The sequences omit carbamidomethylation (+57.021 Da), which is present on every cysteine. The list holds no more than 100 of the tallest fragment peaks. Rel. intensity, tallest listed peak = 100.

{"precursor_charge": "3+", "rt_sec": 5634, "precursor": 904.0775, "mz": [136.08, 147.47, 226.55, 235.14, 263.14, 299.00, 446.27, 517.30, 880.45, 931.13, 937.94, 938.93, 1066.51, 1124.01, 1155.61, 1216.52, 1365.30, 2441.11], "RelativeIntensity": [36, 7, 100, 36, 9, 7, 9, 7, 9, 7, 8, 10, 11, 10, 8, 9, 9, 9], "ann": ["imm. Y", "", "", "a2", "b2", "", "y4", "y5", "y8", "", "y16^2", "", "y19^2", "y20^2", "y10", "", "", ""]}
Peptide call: VYNSDGSISDWDSEFKSEFADALK
Confidence: fairly confident, 90%
Mods: none
Calculated monoisotopic mass: 2709.2082 Da
Mass error: +0.9 ppm
Share of listed intensity explained: 47%
From protein: Uncharacterized protein (SAMN02745226_00382, A0A1M7S047)
Location: 117-140
Protein's organism: Fervidobacterium gondwanense
Measured neutral mass: 2709.211 Da
Stretches of unproven order: V1-Y2, N3-S4, G6-I8, S9-E14, F15-K16, S17-F19, D21-K24

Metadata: This one is from Fervidobacterium gondwanense DSM 13020. Sample details: strain: DSM 13020; genome: CP126501. The proteins were cleaved with trypsin. The instrument was Orbitrap Exploris 480.